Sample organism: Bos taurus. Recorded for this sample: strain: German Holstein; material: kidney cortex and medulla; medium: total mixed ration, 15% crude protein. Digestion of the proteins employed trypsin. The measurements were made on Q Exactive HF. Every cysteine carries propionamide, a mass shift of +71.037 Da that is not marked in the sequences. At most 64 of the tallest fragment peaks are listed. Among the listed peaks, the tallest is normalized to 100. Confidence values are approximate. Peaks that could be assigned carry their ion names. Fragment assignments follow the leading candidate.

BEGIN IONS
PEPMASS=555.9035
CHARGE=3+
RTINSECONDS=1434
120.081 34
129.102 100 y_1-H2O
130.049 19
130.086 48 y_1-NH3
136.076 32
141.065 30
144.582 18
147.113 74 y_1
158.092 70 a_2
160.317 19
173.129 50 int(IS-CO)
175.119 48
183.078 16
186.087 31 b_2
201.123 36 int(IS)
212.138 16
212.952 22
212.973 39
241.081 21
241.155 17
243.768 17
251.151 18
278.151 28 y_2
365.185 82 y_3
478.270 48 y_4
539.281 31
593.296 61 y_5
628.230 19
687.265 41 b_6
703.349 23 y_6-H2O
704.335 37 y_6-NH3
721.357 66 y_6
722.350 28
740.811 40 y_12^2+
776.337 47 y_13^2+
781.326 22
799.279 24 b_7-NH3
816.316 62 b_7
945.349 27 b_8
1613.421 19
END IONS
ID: NADRDDEEQDISMK
Match probability: 99%
Modifications: none
Chemical formula: C64H104N20O30S
Error: -3.7 ppm
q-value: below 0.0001
Observed mass: 1664.689 Da
Order taken from the database: D3-D6